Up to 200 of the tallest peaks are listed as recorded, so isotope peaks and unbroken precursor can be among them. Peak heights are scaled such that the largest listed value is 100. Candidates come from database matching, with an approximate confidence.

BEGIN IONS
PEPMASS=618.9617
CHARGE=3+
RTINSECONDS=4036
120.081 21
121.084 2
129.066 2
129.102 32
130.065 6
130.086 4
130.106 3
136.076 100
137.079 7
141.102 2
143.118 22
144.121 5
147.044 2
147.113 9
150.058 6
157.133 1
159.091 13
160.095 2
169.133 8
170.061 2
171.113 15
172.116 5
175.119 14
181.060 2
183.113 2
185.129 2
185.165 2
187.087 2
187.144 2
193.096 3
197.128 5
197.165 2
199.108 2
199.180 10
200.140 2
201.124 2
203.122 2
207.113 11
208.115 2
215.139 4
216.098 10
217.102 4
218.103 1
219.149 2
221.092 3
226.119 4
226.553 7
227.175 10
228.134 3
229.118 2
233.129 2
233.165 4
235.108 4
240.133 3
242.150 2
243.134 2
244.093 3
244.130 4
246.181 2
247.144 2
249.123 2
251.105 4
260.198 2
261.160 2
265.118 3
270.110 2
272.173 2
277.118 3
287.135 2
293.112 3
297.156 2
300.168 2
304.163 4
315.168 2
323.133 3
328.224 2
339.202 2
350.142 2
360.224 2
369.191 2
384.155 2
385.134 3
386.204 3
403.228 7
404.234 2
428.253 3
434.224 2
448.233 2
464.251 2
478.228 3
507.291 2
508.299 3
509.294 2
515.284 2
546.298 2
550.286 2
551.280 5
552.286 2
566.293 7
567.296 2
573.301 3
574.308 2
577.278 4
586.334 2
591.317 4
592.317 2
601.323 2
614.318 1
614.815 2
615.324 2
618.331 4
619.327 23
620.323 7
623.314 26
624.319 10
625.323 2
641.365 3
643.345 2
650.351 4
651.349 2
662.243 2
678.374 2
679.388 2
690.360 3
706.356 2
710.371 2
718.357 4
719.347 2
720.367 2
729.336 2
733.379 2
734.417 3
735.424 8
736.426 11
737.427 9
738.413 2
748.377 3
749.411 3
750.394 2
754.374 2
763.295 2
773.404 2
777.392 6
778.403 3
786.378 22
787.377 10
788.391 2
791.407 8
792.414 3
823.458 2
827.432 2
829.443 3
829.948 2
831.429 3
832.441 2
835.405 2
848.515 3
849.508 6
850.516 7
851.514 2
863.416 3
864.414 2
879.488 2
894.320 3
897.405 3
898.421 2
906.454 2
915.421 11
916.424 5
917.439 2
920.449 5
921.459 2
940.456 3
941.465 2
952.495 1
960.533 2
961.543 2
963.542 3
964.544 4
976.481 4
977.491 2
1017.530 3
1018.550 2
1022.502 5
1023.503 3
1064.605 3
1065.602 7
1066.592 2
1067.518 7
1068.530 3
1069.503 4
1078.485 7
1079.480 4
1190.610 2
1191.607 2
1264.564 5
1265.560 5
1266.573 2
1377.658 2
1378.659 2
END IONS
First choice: YADKLWYEYGYVER
Estimated confidence: 0.99
Could also be: -
Modified residues: none; Chemical formula: C89H119N19O25; Calculated monoisotopic mass: 1853.8625 Da; Mass error: +0.4 ppm; Explained intensity: 39%; Cleavages seen: 11 of 13; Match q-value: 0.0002; Source protein: Fe-S oxidoreductase (Ferpe_0414, H9UAL1); Protein positions: 437-450; Taxon: Fervidobacterium pennivorans; Residues whose order the peaks leave open: Y1-A2, D3-K4
Assignments:
175.119 → y1
304.163 → y2
403.228 → y3
566.293 → y4
623.314 → y5
786.378 → y6
915.421 → y7
1078.485 → y8
1264.564 → y9
1377.658 → y10
235.108 → b2
478.228 → b4
591.317 → b5
777.392 → b6
940.456 → b7
1069.503 → b8
287.135 → y2-NH3
386.204 → y3-NH3
897.405 → y7-H2O
573.301 → b5-H2O
207.113 → a2
193.096 → YG-CO internal
201.124 → VE-CO internal
221.092 → YG internal
229.118 → VE internal
244.130 → DK internal
265.118 → YE-CO internal
293.112 → YE internal
300.168 → LW internal
315.168 → ADK internal
384.155 → YGY internal
428.253 → ADKL internal
136.076 → immonium Y
159.091 → immonium W
137.079 → immonium Y isotope
160.095 → immonium W isotope
208.115 → a2 isotope
404.234 → y3 isotope
567.296 → y4 isotope
574.308 → b5-H2O isotope
592.317 → b5 isotope
624.319 → y5 isotope
625.323 → y5 2nd isotope
787.377 → y6 isotope
916.424 → y7 isotope
941.465 → b7 isotope
1079.480 → y8 isotope
1265.560 → y9 isotope
1266.573 → y9 2nd isotope
1378.659 → y10 isotope

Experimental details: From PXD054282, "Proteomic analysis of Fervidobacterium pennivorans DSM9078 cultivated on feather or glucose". The sample was taken from Fervidobacterium pennivorans DSM 9078. Protein digestion was performed with trypsin. Spectrometer: Orbitrap Exploris 480.